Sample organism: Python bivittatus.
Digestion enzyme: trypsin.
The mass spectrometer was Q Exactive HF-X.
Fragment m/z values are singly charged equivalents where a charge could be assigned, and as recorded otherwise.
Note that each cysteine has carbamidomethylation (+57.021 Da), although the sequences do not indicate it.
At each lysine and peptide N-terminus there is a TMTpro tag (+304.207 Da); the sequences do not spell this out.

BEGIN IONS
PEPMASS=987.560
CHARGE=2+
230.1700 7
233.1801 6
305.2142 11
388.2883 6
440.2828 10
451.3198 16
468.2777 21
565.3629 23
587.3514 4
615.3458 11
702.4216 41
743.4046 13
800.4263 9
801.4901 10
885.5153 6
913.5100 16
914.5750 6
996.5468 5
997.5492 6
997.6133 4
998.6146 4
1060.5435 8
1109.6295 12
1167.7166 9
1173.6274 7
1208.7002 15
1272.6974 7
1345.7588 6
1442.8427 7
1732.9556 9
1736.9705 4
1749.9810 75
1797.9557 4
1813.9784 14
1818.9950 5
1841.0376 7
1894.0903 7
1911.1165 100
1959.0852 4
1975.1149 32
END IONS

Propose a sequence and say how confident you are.
YFQGLM[+15.9949]LVHNK
Confidence: confident
Alternatives: -

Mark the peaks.
y3 at 702.4216 | y2 at 565.3629 | b1 at 468.2777 | b5 at 913.5100 | y1 at 451.3198 | b8-64 at 1208.7002 | b3 at 743.4046 | b7-64 at 1109.6295 | b2 at 615.3458 | intact tag at 305.2142 | y4 at 801.4901 | a1 at 440.2828 | b4 at 800.4263 | y8-64 at 1167.7166 | b6 at 1060.5435 | b8 at 1272.6974 | y10-64 at 1442.8427 | b7 at 1173.6274 | y5 at 914.5750 | a5 at 885.5153 | b6-64 isotope at 997.5492 | b9-64 at 1345.7588 | b6-64 at 996.5468 | y6-64 isotope at 998.6146 | y6-64 at 997.6133 | a2 at 587.3514

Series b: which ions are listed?
b1, b2, b3, b4, b5, b6, b7 and b8.